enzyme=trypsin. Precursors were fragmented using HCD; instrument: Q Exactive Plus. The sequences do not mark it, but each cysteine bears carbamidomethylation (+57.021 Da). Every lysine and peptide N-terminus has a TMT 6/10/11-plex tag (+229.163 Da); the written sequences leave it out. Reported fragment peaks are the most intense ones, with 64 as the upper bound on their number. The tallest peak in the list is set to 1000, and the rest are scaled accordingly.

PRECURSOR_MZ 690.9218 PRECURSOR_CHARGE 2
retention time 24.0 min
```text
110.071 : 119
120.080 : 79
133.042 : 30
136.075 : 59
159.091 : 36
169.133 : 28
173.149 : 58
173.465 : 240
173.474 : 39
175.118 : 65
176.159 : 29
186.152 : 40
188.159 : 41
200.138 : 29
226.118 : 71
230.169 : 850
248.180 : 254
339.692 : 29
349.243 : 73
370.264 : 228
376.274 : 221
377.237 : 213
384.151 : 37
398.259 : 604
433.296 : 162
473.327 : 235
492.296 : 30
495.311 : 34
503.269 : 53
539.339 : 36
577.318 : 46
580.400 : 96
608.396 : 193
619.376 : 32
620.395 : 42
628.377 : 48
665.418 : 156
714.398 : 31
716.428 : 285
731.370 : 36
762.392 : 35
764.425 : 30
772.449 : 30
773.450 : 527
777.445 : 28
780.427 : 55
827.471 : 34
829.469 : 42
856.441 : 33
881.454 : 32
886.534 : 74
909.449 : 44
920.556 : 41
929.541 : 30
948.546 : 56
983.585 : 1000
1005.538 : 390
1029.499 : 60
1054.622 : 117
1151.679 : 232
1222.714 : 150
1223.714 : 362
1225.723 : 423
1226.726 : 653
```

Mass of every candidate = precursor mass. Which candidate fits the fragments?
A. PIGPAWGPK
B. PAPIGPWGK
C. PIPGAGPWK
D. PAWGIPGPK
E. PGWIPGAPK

B
The b and y ions that match come to 5 for A, 14 for B, 4 for C, 6 for D and 3 for E.

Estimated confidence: confident, 99%
Explained peaks: y(7) = 983.585, tag ion = 230.169, b(2) = 398.259, y(5) = 773.450, y(4) = 716.428, a(2) = 370.264, y(1) = 376.274, b(4) = 608.396, y(2) = 433.296, b(5) = 665.418, y(8) = 1054.622, a(4) = 580.400, y(6) = 886.534, b(7) = 948.546, a(7) = 920.556, imm W = 159.091, b(3) = 495.311, y(3) = 619.376, y(7) 2+ = 492.296